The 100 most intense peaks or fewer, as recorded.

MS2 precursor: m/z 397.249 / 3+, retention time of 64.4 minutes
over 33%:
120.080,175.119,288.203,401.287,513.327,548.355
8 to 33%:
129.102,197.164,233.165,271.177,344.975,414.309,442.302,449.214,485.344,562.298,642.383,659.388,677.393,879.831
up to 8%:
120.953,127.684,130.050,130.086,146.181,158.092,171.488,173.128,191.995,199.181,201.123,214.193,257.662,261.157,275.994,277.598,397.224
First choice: KISLAEFILR, probability 99%
Elemental formula: C56H96N14O14
Bonds covered: 6 of 9
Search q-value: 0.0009
Species: Plasmodium falciparum
Measured neutral mass: 1188.725 Da
Residues the ladder does not order: K1-L4
Annotated peaks: 175.119: y1 | 288.203: y2 | 401.287: y3 | 548.355: y4 | 677.393: y5 | 442.302: b4 | 642.383: b6 | 158.092: y1-17 | 271.177: y2-17 | 659.388: y5-18 | 214.193: a2 | 414.309: a4 | 173.128: internal-IS-28 | 201.123: internal-IS | 233.165: internal-FI-28 | 261.157: internal-FI | 120.080: immonium F

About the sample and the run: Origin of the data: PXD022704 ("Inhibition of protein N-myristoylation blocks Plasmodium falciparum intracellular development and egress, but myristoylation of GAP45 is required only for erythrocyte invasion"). Sample from Plasmodium falciparum 3D7. Conditions of this sample: strain: 3D7; material: schizont-stage parasites (saponin-lysed infected erythrocytes); treatment: vehicle (DMSO); time: 11 hours labelling, 34 to 45 hours post-invasion; medium: RPMI 1640 with Albumax II; extract: YnMyr-labelled proteins, neutravidin enriched. Enzyme: trypsin. Acquired on Q Exactive.